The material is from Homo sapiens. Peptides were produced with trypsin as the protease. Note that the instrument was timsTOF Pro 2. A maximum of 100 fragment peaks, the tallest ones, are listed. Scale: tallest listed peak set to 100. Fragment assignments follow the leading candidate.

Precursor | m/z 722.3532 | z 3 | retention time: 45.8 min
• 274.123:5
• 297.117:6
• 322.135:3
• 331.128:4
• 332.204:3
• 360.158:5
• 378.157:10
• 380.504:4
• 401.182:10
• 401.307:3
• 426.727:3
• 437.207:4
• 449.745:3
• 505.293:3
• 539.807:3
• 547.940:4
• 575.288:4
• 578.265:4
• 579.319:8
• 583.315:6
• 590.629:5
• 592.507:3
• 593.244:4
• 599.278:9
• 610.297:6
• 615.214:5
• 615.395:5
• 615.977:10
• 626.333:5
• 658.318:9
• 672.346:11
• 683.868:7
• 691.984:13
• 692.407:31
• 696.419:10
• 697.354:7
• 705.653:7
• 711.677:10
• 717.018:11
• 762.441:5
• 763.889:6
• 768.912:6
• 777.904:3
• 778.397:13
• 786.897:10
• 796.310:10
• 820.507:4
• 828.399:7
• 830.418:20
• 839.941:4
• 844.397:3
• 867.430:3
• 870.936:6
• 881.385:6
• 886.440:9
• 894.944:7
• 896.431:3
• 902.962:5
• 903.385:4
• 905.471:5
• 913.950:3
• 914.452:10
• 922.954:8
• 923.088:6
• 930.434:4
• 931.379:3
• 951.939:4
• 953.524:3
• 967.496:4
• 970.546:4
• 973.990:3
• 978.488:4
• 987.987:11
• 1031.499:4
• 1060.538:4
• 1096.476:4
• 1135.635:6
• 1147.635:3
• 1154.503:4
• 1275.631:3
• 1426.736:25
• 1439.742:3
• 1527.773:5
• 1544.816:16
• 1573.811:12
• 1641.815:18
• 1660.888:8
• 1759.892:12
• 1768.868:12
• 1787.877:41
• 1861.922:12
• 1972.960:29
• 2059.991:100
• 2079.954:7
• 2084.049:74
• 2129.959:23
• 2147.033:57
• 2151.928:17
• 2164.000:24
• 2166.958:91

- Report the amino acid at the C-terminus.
  Serine (S)

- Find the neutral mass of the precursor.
  Evaluating 3 × (m/z − 1.00728) gives 2164.038 Da.

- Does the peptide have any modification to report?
  Yes; cyclisation to pyroglutamate on the N-terminus.

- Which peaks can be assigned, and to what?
  378.157 [y4], 593.244 [y6 +SQ], 579.319 [b5], 692.407 [b6 +L], 820.507 [b7 +K], 626.333 [b11²⁺], 786.897 [b14²⁺ +SSF], 830.418 [b15²⁺ +S], 1787.877 [b16 +Q], 922.954 [b17²⁺ +G], 1972.960 [b18 +Q], 2059.991 [b19 +S], 777.904 [b14-H2O²⁺], 1641.815 [b15-H2O], 913.950 [b17-H2O²⁺], 914.452 [b17-NH3²⁺], 1759.892 [a16], 322.135 [int. SSF]

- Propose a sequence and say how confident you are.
  1. [Gln->pyro-Glu]-QTRPILKEQSSSSFSQGQSS (prob. 0.99)

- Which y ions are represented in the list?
  y4 and y6.